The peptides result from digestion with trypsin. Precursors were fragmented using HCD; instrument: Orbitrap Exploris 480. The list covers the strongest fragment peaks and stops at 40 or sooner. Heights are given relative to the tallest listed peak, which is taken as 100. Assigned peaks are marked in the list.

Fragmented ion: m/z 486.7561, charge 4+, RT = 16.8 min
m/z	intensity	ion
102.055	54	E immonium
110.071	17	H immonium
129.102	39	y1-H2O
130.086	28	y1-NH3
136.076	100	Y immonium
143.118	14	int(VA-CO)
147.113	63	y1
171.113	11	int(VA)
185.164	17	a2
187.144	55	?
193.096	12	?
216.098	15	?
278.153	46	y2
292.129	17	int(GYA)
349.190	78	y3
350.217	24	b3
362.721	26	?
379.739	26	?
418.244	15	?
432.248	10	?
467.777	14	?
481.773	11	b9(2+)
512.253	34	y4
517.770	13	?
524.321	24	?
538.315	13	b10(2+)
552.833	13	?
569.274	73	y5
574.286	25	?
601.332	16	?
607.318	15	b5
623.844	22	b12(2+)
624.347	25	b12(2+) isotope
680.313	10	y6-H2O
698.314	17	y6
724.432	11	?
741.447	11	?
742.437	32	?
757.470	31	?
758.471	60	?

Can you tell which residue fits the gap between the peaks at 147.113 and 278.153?
Measured gap 131.040 versus residue mass 131.040: a match to methionine (M).

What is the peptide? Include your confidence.
#1 IVHEQKVAGLGNEGYAMK | confident

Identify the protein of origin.
beta-N-acetylhexosaminidase (Amuc_1032, B2UQX3), residues 43 to 60.

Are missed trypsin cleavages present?
Uncut after K6; total 1.

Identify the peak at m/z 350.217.
The peak at m/z 350.217 is b3: the first 3 residues (IVH), charge 1+.